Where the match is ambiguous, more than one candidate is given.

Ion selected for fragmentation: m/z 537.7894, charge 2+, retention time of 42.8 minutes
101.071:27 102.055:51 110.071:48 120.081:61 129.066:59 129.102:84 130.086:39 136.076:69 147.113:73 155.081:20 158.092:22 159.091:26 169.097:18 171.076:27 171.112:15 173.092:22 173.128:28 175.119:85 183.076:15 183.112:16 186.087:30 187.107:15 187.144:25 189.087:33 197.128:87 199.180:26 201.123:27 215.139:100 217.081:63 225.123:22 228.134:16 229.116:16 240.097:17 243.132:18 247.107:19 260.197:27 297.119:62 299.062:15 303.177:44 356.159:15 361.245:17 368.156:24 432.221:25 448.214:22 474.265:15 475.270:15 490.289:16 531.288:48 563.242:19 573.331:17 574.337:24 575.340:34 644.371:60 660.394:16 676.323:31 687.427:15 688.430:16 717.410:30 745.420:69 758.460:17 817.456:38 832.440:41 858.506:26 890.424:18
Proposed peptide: TDLTLVEQR
Confidence: 90%
Mods: none | Calculated mass: 1073.5717 Da | Precursor error: -6.9 ppm | Share of listed intensity explained: 26% | Backbone bonds with an ion: 7 of 8 | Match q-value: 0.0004 | Neutral mass: 1073.564 Da
Ion assignments: Imm-Q = 101.07 | Imm-E = 102.06 | y1-NH3 = 158.09 | y1 = 175.12 | a2 = 189.09 | b2 = 217.08 | y2 = 303.18 | y3 = 432.22 | y4 = 531.29 | y5 = 644.37 | y6 = 745.42 | y7 = 858.51

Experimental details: Sample: Drosophila melanogaster. For digestion, trypsin was used. Acquisition details: instrument Q Exactive, fragmentation HCD.